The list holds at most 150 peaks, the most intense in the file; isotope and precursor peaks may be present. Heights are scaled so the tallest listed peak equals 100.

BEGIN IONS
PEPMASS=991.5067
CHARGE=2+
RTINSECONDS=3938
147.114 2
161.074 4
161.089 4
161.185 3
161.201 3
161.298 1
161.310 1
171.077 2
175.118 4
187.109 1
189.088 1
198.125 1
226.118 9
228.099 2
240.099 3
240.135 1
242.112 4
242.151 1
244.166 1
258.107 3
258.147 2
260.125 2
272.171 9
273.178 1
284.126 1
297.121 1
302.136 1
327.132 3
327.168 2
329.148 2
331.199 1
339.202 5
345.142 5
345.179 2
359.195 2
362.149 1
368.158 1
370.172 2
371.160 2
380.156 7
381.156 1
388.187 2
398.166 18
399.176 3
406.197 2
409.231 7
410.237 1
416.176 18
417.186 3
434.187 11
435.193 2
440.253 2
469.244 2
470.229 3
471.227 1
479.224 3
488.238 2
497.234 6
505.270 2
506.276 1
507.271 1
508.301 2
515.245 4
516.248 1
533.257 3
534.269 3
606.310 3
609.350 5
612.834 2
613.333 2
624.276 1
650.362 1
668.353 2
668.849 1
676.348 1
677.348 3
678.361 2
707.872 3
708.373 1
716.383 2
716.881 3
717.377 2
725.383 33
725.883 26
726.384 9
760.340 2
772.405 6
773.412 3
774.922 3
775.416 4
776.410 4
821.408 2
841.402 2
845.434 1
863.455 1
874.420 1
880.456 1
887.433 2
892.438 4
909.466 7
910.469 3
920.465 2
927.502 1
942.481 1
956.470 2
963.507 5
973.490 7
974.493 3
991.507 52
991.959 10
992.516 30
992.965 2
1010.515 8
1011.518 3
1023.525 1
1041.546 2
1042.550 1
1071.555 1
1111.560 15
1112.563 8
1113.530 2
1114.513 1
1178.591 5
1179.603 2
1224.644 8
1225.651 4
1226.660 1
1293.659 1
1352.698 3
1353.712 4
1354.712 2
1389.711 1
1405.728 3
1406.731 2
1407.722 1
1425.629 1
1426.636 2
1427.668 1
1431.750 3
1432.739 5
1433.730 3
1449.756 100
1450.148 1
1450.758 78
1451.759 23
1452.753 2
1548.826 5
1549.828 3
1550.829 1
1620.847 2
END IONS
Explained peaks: 171.077 [internal ST-H2O], 175.118 [y(1)], 189.088 [internal ST], 198.125 [internal PQ-CO], 226.118 [internal PQ], 240.135 [internal SAV-H2O], 242.112 [internal TSA-H2O], 242.151 [internal QI], 258.107 [b(3)-H2O], 258.147 [internal SAV], 260.125 [internal TSA], 272.171 [y(2)], 339.202 [internal PQI], 345.142 [b(4)-H2O], 359.195 [internal TSAV], 409.231 [y(3)], 410.237 [y(3) 13C], 416.176 [b(5)-H2O], 434.187 [b(5)], 435.193 [b(5) 13C], 440.253 [internal PQIT], 508.301 [y(4)], 515.245 [b(6)-H2O], 516.248 [b(6)-H2O 13C], 533.257 [b(6)], 609.350 [y(5)], 612.834 [y(10)^2], 613.333 [y(10)^2 13C], 716.383 [y(12)-H2O^2], 716.881 [y(12)-H2O^2 13C], 717.377 [y(12)-H2O^2 13C2], 725.383 [y(12)^2], 725.883 [y(12)^2 13C], 726.384 [y(12)^2 13C2], 772.405 [y(6)], 773.412 [y(6) 13C], 774.922 [y(13)^2], 845.434 [y(15)-NH3^2], 892.438 [y(7)-NH3], 909.466 [y(7)], 910.469 [y(7) 13C], 991.507 [precursor^2], 1010.515 [y(8)], 1011.518 [y(8) 13C], 1111.560 [y(9)], 1112.563 [y(9) 13C], 1224.644 [y(10)], 1225.651 [y(10) 13C], 1226.660 [y(10) 13C2], 1352.698 [y(11)], 1353.712 [y(11) 13C], 1354.712 [y(11) 13C2], 1431.750 [y(12)-H2O], 1432.739 [y(12)-NH3], 1433.730 [y(12)-NH3 13C], 1449.756 [y(12)], 1450.758 [y(12) 13C], 1451.759 [y(12) 13C2], 1452.753 [y(12) 13C3], 1548.826 [y(13)], 1549.828 [y(13) 13C], 1550.829 [y(13) 13C2]
Ranked matches:
  SSTSAVPQITTHYTVHPR - 0.99
Modified residues: none; Formula: C86H136N26O28; Intensity explained: 71%; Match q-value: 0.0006; Protein: Electron transfer flavoprotein-ubiquinone oxidoreductase, mitochondrial (Etfdh, Q921G7); Position in protein: 33-50; Species: Mus musculus; Order not fixed by the main ion series: S1-A5

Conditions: Sample from Mus musculus. Sample details: genotype: wild type. Proteolysis: trypsin. Fragmentation was carried out by HCD, with Q Exactive Plus as the instrument.